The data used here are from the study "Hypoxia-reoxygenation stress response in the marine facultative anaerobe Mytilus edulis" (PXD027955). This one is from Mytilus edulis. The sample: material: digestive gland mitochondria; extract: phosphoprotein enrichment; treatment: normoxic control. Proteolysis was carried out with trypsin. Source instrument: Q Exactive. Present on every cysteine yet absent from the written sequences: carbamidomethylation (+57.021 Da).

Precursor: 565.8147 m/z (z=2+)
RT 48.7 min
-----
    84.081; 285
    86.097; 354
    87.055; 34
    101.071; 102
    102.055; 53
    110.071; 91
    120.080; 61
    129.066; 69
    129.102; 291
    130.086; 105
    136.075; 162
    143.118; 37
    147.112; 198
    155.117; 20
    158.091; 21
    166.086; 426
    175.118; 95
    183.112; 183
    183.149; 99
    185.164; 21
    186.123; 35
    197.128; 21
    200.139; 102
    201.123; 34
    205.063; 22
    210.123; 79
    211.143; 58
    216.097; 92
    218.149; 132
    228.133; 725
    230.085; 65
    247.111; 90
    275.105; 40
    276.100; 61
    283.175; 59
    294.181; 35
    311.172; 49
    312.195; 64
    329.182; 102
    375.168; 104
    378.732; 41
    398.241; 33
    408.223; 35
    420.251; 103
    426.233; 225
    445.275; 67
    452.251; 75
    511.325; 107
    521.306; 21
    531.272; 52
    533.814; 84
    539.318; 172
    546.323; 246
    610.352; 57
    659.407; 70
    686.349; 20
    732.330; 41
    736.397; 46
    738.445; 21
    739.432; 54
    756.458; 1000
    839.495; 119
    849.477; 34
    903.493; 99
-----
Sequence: GAVM[Oxidation]PITNIAK (confident, 99%)
Formula: C49H87N13O15S; Calculated monoisotopic mass: 1129.6165 Da; Error: -1.5 ppm; Explained intensity: 76%; Bonds covered: 8 of 10; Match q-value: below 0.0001; Source protein: 60S ribosomal protein L13 (MEDL_4024, A0A8S3PX76); Location: 145-155; Taxon: Mytilus edulis; Observed mass: 1129.615 Da
Annotated peaks: y7 756.458, b3 228.133, immonium L/I 86.097, y1-H2O 129.102, immonium K-NH3 84.081, y5 546.323, int PITN 426.233, y1 147.112, int PITNI 539.318, y2 218.149, y8-CH4SO 839.495, y1-NH3 130.086, b4 375.168, y8-CH4SO(2+) 420.251, a2 101.071, a3 200.139, int ITN 329.182, y8 903.493, int PI-CO 183.149, int TN 216.097, int VM[Oxidation] 247.111, precursor-CH4SO(2+) 533.814, b3-H2O 210.123, y8(2+) 452.251, y6 659.407, b2 129.066, y4 445.275, int PI 211.143, int PITNIA 610.352, y7-NH3 739.432, b4-CH4SO 311.172, b8-CH4SO 736.397, y7(2+) 378.732, b5-CH4SO 408.223, y2-NH3 201.123, immonium N 87.055, b9-CH4SO 849.477, y7-H2O 738.445, b6-CH4SO 521.306, b7 686.349